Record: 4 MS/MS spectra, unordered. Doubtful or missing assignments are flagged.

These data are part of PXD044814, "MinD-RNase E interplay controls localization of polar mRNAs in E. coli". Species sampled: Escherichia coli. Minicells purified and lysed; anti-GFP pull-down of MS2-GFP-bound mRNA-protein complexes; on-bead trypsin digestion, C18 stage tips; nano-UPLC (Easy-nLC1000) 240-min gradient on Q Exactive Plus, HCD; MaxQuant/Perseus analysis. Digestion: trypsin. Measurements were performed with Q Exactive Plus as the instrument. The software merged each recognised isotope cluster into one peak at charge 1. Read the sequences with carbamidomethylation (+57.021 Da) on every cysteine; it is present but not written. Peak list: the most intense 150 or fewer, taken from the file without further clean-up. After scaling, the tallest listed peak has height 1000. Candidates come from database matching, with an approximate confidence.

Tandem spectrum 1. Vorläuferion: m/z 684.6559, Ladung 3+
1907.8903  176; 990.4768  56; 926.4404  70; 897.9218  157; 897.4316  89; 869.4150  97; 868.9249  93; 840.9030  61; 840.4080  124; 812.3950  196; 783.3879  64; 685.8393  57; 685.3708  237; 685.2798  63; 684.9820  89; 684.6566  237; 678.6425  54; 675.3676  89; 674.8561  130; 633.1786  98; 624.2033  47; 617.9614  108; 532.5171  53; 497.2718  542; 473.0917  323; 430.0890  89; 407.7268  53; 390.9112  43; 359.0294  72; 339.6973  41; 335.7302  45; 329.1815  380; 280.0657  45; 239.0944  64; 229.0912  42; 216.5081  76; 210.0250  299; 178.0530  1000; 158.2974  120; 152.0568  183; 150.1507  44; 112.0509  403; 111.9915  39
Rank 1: SGGGGGGGGCGGGGGVSSLRISSSK (0.90)
PTMs: only the fixed ones
Molecular formula: C78H134N30O33S
Monoisotopic mass: 2050.9450 Da
Share of listed intensity explained: 16%
Precursor neutral mass: 2050.946 Da
Order taken from the database: S1-G2, G9-C10, G11-K25
Peak annotations: 684.6566 -> prec+++; 1907.8903 -> y23; 674.8561 -> y15++; 840.4080 -> y19++; 868.9249 -> y20++; 897.4316 -> y21++; 783.3879 -> y17++; 840.9030 -> y19++ M+1; 678.6425 -> prec-H2O+++

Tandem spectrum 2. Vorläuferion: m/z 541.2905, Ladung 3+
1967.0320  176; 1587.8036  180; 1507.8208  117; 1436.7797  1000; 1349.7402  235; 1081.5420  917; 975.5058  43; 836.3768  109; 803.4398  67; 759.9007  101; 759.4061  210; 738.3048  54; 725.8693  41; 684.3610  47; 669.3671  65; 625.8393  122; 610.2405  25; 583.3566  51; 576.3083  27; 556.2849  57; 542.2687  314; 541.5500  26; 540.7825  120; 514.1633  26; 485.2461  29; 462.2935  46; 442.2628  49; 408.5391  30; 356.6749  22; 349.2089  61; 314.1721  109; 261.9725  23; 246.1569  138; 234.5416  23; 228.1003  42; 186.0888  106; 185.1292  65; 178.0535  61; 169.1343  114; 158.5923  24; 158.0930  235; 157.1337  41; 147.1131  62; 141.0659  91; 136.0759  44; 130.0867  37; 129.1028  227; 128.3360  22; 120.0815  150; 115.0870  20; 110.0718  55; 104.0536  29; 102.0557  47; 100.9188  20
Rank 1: NASVNREELFITTK (0.99)
PTMs: none
Molecular formula: C70H116N20O24
Monoisotopic mass: 1620.8471 Da
Share of listed intensity explained: 40%
Precursor neutral mass: 1620.850 Da
Order taken from the database: N5-F10
Peak annotations: 1436.7797 -> y12; 1349.7402 -> y11; 158.0930 -> a2; 129.1028 -> y1-H2O; 120.0815 -> Imm-F; 625.8393 -> y10++; 1507.8208 -> y13; 186.0888 -> b2; 147.1131 -> y1; 349.2089 -> y3; 102.0557 -> Imm-E; 462.2935 -> y4; 130.0867 -> y1-NH3

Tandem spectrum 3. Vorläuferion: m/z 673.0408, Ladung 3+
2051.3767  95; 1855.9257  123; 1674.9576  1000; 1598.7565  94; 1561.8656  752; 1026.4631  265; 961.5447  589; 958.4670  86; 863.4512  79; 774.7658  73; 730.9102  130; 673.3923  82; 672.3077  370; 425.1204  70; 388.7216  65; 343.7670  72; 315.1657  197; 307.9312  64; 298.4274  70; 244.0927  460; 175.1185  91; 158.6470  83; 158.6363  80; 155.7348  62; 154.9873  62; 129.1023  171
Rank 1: AGDVITSLNGKPISSFAALR (0.90)
PTMs: none
Molecular formula: C89H149N25O28
Monoisotopic mass: 2016.1004 Da
Share of listed intensity explained: 61%
Precursor neutral mass: 2016.101 Da
Order taken from the database: A1-D3, S7-K11, P12-L19
Peak annotations: 1674.9576 -> y16; 1561.8656 -> y15; 961.5447 -> y9; 244.0927 -> b3; 315.1657 -> int SLN; 730.9102 -> y14++; 175.1185 -> y1

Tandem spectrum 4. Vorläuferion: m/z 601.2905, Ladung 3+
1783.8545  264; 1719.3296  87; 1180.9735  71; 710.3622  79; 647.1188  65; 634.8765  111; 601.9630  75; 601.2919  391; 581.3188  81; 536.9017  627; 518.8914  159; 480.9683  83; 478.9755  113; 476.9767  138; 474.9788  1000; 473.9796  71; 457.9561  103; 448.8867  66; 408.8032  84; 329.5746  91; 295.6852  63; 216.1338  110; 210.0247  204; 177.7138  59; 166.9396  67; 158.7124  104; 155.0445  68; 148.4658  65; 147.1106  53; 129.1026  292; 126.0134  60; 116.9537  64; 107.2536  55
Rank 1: ETQKSTCTGVEMFRK (0.60)
Precursor neutral mass: 1800.850 Da
Peak annotations: 601.2919 -> prec+++; 129.1026 -> y1-H2O; 581.3188 -> y4; 710.3622 -> y5; 147.1106 -> y1